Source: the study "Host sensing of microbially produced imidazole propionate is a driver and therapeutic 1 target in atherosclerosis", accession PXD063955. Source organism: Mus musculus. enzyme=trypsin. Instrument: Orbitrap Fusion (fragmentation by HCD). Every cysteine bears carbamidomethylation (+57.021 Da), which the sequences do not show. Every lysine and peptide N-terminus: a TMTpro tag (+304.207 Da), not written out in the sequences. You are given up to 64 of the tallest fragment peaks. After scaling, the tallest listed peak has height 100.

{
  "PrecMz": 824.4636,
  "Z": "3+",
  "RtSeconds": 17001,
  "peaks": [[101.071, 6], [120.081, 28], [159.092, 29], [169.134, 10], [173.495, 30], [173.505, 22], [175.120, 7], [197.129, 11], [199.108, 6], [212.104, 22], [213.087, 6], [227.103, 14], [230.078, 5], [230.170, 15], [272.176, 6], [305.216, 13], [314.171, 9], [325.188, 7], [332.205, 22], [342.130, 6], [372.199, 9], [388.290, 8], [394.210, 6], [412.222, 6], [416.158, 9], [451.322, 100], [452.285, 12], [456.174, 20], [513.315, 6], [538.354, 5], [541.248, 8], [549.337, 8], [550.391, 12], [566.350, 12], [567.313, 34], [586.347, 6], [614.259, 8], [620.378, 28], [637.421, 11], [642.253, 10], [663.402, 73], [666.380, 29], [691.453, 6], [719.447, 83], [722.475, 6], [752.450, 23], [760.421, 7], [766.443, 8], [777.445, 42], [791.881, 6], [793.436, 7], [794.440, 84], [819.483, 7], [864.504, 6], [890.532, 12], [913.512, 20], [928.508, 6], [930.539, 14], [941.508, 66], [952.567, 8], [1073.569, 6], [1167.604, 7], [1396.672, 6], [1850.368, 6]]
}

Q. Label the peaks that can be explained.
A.
| m/z | ion |
|---|---|
| 451.322 | y1 +K |
| 550.391 | y2 +V |
| 637.421 | y3 +S |
| 752.450 | y4 +D |
| 952.567 | y6 +TV |
| 549.337 | b2 +LM |
| 620.378 | b3 +A |
| 719.447 | b4 +V |
| 930.539 | b6 +PN |
| 913.512 | b6-NH3 |
| 691.453 | a4 |
| 325.188 | int. PNL |
| 412.222 | int. PNLS |
| 305.216 | tag ion |

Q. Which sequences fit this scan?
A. LMAVPNLSM[+15.9949]LETVDSVK
How sure: 0.99

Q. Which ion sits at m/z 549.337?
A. The signal at m/z 549.337 is annotated b2: the first 2 residues (LM), charge 1+.

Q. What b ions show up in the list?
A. b2, b3, b4 and b6.

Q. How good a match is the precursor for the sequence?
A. The error is +0.7 ppm, given a calculated m/z of 824.4630.